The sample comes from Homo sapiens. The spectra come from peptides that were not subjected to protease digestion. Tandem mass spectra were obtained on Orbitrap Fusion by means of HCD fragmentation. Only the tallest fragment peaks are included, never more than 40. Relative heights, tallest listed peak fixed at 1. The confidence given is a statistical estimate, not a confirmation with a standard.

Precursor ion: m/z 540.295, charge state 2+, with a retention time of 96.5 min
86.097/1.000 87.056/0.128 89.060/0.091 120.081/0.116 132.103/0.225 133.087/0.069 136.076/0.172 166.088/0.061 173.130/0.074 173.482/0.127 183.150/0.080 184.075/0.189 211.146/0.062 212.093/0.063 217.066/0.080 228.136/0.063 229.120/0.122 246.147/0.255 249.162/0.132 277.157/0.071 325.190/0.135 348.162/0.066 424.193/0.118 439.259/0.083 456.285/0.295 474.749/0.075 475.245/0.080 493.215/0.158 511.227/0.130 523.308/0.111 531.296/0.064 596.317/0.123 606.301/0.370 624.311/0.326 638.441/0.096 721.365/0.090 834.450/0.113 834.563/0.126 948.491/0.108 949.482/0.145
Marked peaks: {"L/I immonium": 86.097, "N immonium": 87.056, "y1": 132.103, "Y immonium": 136.076, "int. LP-CO": 183.150, "int. LP": 211.146, "y2-H2O": 228.136, "y2-NH3": 229.120, "y2": 246.147, "a2": 249.162, "b2": 277.157, "int. PLN": 325.190, "int. IM[+15.9949]S": 348.162, "b3": 424.193, "y4-NH3": 439.259, "y4": 456.285, "b4-H2O": 493.215, "b4": 511.227, "precursor-H2O++": 531.296, "a5": 596.317, "b5-H2O": 606.301, "b5": 624.311, "b6": 721.365, "b7": 834.450, "b8": 948.491}
Peptide candidates:
* YIM[+15.9949]SLPLNL (very high, 99%)
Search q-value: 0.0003
From protein: Conserved oligomeric Golgi complex subunit 7 (COG7, P83436)
Species: Homo sapiens
Neutral mass: 1078.575 Da